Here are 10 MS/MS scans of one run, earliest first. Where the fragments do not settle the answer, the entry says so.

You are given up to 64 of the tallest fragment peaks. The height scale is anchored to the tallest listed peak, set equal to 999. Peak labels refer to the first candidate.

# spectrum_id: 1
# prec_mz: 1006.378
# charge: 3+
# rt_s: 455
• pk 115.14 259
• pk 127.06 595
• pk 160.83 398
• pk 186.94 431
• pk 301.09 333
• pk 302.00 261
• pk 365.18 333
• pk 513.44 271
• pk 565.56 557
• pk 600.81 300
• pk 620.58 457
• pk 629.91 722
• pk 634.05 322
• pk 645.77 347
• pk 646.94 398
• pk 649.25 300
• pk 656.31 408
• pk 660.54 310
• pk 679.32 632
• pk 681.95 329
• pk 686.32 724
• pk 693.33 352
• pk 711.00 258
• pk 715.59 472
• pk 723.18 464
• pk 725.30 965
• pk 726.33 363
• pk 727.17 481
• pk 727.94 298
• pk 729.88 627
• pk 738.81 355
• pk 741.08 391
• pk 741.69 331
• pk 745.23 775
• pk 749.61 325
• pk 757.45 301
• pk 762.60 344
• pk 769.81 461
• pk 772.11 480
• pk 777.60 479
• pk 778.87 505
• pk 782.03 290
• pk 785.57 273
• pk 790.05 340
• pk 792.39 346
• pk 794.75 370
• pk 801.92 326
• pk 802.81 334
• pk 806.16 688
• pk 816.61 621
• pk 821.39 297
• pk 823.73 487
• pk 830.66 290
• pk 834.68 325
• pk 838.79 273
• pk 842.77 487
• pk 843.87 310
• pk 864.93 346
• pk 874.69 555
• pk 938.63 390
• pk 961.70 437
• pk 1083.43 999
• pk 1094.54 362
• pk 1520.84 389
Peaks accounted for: none
Assignment: no confident match
Precursor neutral mass: 3016.112 Da

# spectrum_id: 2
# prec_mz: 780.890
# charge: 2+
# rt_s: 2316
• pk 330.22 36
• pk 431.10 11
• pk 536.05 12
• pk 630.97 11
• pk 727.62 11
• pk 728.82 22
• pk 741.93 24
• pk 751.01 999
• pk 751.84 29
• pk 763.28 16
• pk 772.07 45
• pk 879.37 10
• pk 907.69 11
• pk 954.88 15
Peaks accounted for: none
Assignment: no peptide assigned
Precursor neutral mass: 1559.765 Da

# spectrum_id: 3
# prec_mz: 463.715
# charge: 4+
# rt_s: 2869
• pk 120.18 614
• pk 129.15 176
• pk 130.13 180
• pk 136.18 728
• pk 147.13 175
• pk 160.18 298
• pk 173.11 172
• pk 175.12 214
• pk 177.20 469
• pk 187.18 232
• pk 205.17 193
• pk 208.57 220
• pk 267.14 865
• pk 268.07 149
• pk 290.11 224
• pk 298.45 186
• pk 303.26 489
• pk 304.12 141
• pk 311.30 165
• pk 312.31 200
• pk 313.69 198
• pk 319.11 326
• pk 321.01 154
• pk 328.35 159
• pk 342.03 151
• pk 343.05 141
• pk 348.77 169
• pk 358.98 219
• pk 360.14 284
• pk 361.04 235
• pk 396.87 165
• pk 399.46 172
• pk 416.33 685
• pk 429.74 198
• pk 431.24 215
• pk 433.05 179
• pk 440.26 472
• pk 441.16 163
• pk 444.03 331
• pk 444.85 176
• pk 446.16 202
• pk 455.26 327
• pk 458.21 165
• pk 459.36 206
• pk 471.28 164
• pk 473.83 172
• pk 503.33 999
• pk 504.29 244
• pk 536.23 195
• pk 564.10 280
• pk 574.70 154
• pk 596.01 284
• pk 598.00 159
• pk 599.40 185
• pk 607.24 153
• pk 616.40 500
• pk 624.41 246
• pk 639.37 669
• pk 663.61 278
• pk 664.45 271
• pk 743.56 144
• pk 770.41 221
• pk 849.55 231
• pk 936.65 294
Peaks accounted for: none
Assignment: unassigned
Precursor neutral mass: 1850.831 Da

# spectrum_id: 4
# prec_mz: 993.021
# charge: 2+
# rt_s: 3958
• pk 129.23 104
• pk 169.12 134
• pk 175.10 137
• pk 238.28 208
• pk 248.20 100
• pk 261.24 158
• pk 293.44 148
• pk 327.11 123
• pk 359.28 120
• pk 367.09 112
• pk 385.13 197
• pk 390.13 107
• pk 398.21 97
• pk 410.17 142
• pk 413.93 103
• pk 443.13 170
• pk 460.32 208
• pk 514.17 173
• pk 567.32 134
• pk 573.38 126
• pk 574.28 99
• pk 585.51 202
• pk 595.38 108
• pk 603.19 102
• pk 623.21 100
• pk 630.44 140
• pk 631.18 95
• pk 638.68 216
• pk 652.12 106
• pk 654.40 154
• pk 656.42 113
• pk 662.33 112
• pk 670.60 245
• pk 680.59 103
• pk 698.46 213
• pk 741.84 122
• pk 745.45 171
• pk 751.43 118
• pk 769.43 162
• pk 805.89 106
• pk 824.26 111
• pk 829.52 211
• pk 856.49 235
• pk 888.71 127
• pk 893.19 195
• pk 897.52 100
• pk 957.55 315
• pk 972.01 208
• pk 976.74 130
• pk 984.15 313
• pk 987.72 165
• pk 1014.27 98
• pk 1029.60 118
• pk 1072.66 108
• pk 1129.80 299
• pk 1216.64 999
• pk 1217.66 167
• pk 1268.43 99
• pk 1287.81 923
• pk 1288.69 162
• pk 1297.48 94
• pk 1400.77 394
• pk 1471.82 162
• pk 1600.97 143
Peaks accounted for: none
Assignment: unknown
Precursor neutral mass: 1984.027 Da

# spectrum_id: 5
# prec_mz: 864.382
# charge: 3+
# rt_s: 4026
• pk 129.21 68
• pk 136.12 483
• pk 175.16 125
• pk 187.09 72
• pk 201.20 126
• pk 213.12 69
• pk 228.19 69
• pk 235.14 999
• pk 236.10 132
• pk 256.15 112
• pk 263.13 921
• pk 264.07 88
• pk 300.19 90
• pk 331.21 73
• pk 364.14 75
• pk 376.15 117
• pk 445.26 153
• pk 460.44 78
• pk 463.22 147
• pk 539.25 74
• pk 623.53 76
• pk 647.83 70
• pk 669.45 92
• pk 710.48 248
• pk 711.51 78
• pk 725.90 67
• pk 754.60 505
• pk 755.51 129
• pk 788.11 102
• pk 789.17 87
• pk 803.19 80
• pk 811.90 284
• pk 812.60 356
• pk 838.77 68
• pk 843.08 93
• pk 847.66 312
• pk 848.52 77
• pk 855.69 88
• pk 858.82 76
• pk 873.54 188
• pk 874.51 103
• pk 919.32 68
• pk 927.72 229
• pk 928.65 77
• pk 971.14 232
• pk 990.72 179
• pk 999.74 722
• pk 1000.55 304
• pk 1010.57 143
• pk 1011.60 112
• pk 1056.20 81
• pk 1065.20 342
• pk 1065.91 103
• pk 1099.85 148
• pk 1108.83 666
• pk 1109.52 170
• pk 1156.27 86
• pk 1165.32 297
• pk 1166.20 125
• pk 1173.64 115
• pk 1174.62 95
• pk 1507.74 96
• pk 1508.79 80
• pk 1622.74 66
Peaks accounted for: none
Assignment: unknown
Precursor neutral mass: 2590.124 Da

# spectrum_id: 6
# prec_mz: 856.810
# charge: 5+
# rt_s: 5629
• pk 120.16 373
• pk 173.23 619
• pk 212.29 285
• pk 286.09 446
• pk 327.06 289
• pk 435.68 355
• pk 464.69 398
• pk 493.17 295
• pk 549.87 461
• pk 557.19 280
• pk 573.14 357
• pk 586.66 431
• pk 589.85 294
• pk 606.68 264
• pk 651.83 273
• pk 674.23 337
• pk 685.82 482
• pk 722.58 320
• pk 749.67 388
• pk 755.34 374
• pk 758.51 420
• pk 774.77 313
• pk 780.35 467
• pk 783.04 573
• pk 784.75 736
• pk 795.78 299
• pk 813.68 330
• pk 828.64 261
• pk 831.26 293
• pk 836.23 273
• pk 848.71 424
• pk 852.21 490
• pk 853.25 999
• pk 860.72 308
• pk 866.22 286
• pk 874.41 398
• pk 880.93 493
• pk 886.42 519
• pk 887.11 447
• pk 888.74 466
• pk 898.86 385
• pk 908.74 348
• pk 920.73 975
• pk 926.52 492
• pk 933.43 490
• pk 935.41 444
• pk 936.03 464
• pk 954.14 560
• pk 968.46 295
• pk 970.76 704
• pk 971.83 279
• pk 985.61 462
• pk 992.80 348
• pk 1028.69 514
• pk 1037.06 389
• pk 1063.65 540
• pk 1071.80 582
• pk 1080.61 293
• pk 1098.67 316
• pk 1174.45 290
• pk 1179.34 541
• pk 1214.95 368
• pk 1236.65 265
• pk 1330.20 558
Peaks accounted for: none
Assignment: no confident match
Precursor neutral mass: 4279.014 Da

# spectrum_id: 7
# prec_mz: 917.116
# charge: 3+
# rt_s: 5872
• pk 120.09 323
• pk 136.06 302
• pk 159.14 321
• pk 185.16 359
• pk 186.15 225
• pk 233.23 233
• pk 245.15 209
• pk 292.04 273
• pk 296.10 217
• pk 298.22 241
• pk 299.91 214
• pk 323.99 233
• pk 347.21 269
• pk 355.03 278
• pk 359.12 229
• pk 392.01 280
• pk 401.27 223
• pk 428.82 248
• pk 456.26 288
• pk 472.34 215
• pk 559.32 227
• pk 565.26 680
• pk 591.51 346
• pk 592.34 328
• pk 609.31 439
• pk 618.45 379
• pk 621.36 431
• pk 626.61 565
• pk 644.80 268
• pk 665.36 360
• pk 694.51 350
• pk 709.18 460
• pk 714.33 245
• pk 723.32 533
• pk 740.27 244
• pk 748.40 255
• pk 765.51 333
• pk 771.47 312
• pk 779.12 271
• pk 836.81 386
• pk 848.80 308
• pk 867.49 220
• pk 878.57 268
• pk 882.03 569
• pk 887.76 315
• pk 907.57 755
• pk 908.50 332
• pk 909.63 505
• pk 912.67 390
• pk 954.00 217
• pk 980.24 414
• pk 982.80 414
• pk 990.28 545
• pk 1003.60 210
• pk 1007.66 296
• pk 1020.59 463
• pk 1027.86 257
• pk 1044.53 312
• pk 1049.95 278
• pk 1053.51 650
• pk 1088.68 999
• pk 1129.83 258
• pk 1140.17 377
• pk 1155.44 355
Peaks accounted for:
mz,ion
907.57,b9
1053.51,y10
723.32,y6 or b7
1020.59,b10
1155.44,y22++
908.50,b9 M+1
120.09,imm. F
848.80,b16++
136.06,imm. Y
347.21,y3
867.49,y8
1003.60,b10-NH3
Assignment: LTPENAPALLADYDLVADGSDNFATR
ID confidence: 90%
Chemical formula: C120H185N31O43
Bonds covered: 6 of 25
Precursor neutral mass: 2748.326 Da

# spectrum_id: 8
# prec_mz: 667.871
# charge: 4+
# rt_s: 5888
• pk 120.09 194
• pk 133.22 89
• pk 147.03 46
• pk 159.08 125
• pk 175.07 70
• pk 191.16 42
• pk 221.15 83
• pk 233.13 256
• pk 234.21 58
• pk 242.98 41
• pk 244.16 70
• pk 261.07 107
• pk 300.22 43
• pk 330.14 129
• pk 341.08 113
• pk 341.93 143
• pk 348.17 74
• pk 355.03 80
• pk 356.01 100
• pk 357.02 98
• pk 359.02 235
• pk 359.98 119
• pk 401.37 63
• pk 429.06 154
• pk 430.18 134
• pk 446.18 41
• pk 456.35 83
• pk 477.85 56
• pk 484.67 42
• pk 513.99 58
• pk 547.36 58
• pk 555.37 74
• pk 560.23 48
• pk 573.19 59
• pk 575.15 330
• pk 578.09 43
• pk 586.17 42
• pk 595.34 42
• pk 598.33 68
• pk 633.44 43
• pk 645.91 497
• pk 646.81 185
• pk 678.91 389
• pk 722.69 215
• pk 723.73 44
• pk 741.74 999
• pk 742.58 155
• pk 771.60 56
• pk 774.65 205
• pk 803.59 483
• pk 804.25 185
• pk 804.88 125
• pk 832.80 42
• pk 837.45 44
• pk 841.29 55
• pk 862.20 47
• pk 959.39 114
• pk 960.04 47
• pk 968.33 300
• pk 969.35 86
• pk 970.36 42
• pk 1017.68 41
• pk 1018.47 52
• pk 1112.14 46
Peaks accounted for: none
Assignment: no peptide assigned
Precursor neutral mass: 2667.455 Da

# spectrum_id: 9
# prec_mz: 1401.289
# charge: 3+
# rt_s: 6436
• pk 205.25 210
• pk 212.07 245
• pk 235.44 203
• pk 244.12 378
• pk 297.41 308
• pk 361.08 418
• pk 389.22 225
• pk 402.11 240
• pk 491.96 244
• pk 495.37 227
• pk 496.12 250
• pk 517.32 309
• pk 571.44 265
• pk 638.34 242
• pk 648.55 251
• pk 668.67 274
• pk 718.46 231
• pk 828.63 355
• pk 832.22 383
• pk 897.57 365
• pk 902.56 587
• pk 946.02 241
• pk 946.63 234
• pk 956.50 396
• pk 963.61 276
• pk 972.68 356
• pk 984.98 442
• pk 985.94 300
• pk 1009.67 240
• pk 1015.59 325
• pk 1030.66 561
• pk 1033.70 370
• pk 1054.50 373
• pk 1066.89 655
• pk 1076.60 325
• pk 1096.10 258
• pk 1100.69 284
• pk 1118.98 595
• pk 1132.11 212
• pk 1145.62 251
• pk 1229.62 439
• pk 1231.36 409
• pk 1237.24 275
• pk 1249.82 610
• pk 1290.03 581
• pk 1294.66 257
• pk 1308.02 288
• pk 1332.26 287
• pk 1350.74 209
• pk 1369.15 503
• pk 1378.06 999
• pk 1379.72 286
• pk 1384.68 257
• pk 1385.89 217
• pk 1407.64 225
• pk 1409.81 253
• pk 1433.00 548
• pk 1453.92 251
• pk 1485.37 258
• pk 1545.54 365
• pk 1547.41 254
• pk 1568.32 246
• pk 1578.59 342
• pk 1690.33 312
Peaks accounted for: none
Assignment: none found
Precursor neutral mass: 4200.845 Da

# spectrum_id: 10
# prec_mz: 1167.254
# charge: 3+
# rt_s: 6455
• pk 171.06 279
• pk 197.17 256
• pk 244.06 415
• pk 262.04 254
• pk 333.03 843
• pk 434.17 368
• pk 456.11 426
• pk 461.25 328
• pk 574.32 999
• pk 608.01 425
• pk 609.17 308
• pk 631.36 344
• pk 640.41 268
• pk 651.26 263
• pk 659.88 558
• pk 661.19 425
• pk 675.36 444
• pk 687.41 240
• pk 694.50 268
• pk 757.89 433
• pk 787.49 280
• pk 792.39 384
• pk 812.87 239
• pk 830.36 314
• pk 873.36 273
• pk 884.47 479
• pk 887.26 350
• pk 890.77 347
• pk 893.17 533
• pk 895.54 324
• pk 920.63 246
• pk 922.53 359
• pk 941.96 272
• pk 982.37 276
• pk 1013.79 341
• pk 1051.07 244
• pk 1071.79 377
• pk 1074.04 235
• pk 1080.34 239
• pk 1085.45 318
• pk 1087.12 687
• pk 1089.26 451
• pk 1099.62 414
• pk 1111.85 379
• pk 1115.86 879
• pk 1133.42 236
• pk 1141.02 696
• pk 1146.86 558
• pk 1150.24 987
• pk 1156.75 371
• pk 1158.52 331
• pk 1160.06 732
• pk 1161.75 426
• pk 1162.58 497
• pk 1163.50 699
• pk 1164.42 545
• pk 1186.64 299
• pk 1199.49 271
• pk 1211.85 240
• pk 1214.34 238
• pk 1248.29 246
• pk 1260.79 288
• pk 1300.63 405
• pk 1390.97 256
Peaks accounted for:
mz,ion
574.32,y5
884.47,b16++
675.36,y6
244.06,y2
1300.63,y13
1071.79,y10
922.53,y26+++ or y18-H2O++
887.26,y8
1186.64,b11-H2O
651.26,y13++ or b12-H2O++
1051.07,b19++ or y30+++
Assignment: SDFTLNGIKVEDTFAEAFDVAGTAIIVTNDTPK
ID confidence: 90%
Chemical formula: C156H243N37O54
Bonds covered: 7 of 32
Source protein: Formylmethanofuran--tetrahydromethanopterin formyltransferase (ffsA, A0ABF7PFI7)
Species: Methylorubrum extorquens
Precursor neutral mass: 3498.740 Da

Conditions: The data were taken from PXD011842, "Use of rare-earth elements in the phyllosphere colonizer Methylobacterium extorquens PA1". The sample was taken from Methylorubrum extorquens PA1. Conditions of this sample: strain: PA1; material: bacterial cells. Digestion: trypsin. Mass spectrometer: Orbitrap Fusion. Fragmentation method: HCD. The fragment scans are low resolution (about ±0.5 m/z).